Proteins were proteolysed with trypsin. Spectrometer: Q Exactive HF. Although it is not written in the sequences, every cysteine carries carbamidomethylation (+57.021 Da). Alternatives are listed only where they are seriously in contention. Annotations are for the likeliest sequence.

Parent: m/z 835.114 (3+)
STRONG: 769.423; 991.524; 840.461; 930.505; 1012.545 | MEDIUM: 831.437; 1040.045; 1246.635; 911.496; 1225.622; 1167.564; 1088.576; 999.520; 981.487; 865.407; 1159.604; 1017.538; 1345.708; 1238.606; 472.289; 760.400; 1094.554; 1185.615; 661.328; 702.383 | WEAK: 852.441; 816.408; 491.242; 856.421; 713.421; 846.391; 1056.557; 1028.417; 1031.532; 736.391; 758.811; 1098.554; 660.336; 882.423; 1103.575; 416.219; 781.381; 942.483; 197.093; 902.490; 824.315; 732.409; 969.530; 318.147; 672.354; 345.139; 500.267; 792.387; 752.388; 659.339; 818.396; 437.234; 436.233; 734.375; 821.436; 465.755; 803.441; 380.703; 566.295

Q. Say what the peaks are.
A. 197.093 [b2-H2O]; 472.289 [y4]; 566.295 [PPSANV internal]; 769.423 [y7]; 840.461 [y8]; 911.496 [y9]; 991.524 [y20²⁺]; 1012.545 [y10]; 1031.532 [y21-NH3²⁺]; 1040.045 [y21²⁺]; 1088.576 [y22²⁺]; 1159.604 [y11]; 1246.635 [y12]; 1345.708 [y13]

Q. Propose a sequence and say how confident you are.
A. [+42.0106]-TALPPPPSANVAVSFTAAPAEPLSR
Reliability: 0.99